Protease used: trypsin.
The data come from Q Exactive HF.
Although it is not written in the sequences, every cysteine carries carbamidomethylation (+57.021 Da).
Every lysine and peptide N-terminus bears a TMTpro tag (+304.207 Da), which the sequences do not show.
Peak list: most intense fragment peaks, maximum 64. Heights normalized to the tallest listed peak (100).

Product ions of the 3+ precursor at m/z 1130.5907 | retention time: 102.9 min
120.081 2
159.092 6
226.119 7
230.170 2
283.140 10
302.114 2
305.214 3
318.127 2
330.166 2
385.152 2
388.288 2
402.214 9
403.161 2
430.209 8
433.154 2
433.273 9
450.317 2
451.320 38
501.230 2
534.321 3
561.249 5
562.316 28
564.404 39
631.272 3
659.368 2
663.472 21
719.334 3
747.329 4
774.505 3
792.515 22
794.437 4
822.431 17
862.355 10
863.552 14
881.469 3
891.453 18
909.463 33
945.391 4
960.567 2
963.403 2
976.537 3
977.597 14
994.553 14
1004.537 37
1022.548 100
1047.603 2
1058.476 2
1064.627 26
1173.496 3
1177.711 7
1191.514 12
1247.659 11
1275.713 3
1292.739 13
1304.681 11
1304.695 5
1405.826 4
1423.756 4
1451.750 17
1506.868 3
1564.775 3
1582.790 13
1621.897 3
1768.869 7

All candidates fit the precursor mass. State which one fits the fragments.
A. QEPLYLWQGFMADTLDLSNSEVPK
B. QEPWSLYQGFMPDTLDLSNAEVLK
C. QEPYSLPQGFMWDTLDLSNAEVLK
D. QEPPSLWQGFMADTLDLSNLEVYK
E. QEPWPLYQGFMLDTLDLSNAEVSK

Which one? C, QEPYSLPQGFMWDTLDLSNAEVLK.

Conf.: 99%
Fragment ions:
y1	451.32
y2	564.40
y3	663.47
y4	792.52
y5	863.55
y6	977.60
y7	1064.63
y8	1177.71
y9	1292.74
y10	1405.83
y11	1506.87
y12	1621.90
b1	433.27
b2	562.32
b3	659.37
b4	822.43
b5	909.46
b6	1022.55
b8	1247.66
b9	1304.68
b10	1451.75
b11	1582.79
b12	1768.87
y4-H2O	774.51
y6-NH3	960.57
y7-NH3	1047.60
y9-NH3	1275.71
b5-H2O	891.45
b6-H2O	1004.54
b11-H2O	1564.78
a2	534.32
a4	794.44
a5	881.47
a6	994.55
a10	1423.76
int(PQ)	226.12
int(PQG)	283.14
int(WD)	302.11
int(MW)	318.13
int(DTL)	330.17
int(WDT-H2O)	385.15
int(WDT)	403.16
int(PQGF)	430.21
int(MWD)	433.15
int(PQGFM)	561.25
int(PQGFMW)	747.33
F immonium	120.08
W immonium	159.09
whole tag	305.21